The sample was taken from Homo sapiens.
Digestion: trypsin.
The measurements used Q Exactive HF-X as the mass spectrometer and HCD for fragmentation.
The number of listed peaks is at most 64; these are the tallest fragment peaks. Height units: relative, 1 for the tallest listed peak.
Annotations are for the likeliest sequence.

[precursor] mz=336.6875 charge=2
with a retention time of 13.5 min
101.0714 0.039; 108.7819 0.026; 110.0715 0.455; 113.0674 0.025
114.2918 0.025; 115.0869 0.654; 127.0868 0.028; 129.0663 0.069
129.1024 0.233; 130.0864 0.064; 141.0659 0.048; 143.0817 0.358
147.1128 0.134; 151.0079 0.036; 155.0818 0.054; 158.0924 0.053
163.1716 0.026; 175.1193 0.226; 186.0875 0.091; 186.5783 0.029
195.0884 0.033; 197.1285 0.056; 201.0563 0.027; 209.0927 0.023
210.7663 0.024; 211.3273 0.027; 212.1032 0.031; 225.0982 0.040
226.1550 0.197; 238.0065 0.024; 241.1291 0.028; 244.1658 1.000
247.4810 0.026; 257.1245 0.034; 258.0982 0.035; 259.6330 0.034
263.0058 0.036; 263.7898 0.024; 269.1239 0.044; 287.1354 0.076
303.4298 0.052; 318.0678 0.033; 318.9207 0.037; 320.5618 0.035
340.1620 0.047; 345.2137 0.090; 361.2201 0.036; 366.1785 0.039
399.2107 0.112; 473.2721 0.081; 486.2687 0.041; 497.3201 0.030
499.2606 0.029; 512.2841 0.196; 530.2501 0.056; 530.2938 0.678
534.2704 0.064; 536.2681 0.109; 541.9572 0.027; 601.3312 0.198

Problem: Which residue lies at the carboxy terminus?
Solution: Lysine (K)

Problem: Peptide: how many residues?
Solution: A total of 8 residues.

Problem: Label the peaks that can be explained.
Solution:
101.0714,int. AG-CO
115.0869,a(2)
129.0663,int. AG
129.1024,y(1)-H2O
130.0864,y(1)-NH3
143.0817,b(2)
147.1128,y(1)
186.0875,int. AGG
226.1550,y(2)-H2O
244.1658,y(2)
257.1245,b(4)
287.1354,int. GGAT
345.2137,y(3)
473.2721,y(5)
512.2841,y(6)-H2O
530.2938,y(6)
601.3312,y(7)

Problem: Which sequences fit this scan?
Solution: AAGGATPK - 90% or AAGQTPK - 5%
The evidence is split between these peptides.

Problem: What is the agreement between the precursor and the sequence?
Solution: +0.3 ppm, based on a calculated m/z of 336.6874.

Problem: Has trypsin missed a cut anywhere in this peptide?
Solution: It has none.

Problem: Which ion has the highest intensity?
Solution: The identity of the m/z 244.1658 peak is y(2): the last 2 residues (PK), charge 1+.